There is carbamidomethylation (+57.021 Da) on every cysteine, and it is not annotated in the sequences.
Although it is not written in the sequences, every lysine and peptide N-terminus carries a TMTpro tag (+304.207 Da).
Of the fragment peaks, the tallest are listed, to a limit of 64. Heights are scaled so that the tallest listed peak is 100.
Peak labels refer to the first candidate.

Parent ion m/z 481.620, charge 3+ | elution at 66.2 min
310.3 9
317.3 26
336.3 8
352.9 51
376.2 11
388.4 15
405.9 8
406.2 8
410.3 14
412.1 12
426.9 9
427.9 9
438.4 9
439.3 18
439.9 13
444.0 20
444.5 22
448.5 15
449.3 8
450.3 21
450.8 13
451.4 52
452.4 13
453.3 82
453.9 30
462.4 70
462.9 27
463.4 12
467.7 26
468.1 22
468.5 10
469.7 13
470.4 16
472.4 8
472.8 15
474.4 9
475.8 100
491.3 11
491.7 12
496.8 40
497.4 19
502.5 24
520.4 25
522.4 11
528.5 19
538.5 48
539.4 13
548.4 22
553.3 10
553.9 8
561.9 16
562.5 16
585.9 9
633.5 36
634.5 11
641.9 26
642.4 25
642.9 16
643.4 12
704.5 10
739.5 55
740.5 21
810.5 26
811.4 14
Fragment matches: 406.2 b1, 451.4 y1, 452.4 y1 13C, 453.3 b6²⁺, 462.4 y6²⁺, 475.8 precursor-H2O³⁺, 496.8 b7²⁺, 520.4 b2, 538.5 y2, 539.4 y2 13C
Peptide candidates:
#1 TNNAISSK | 95%
Chemical formula: C49[13C]14H109N13[15N]4O20
Intensity explained: 33%
Source protein: Serine/threonine-protein kinase Nek1 (NEK1, Q96PY6)
Position in protein: 702-709
Precursor neutral mass: 1441.838 Da

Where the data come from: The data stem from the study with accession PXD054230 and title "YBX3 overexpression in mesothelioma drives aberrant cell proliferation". The material is from Homo sapiens. Experimental condition: material: cultured cells; extract: OOPS interface (RNA-bound proteins); mixed conditions: mesothelioma patient-derived cell lines 7T, 8T, 13T and healthy primary control cells. The enzyme used for digestion was trypsin. The measurements used Orbitrap Fusion Lumos as the mass spectrometer and CID for fragmentation. Fragment tolerance: 0.5 m/z.